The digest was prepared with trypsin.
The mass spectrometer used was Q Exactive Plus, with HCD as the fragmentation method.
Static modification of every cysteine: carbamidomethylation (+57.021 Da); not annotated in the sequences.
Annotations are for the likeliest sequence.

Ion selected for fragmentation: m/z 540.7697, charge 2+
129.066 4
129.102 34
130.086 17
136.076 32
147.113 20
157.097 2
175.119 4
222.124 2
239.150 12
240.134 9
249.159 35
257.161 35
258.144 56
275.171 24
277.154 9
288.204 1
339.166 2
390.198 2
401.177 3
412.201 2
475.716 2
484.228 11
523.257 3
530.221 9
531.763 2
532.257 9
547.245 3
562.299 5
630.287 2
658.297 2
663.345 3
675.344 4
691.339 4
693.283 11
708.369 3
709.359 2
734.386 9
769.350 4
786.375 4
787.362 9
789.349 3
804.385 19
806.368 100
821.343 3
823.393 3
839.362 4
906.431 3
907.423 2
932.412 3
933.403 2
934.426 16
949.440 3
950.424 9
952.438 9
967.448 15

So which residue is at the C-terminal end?
K (lysine).

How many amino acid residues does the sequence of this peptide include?
It contains 8 residues.

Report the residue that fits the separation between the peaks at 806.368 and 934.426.
It works out to 128.058, which fits glutamine (Q) (residue mass 128.059).

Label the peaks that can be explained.
  147.113 y(1) +K
  275.171 y(2) +Q
  390.198 y(3) +D
  675.344 y(5) +RE
  804.385 y(6) +E
  967.448 y(7) +Y
  484.228 y(7)^2
  277.154 b(2) +LY
  562.299 b(4) +ER
  691.339 b(5) +E
  806.368 b(6) +D
  934.426 b(7) +Q
  129.102 y(1)-18
  130.086 y(1)-17
  257.161 y(2)-18
  258.144 y(2)-17
  786.375 y(6)-18
  787.362 y(6)-17
  949.440 y(7)-18
  950.424 y(7)-17
  475.716 y(7)-17^2
  249.159 a(2)
  663.345 a(5)
  906.431 a(7)
  531.763 p-18^2
  532.257 p-17^2
  401.177 int RED
  530.221 int ERED
  136.076 imm Y

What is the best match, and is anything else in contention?
LYEREDQK, probability 0.99

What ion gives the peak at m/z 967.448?
The identity of the m/z 967.448 peak is y(7): the last 7 residues (YEREDQK), charge 1+.

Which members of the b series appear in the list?
b2, b4, b5, b6 and b7.

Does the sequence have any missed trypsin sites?
1, located after R4.

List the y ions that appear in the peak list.
y1, y2, y3, y5, y6 and y7.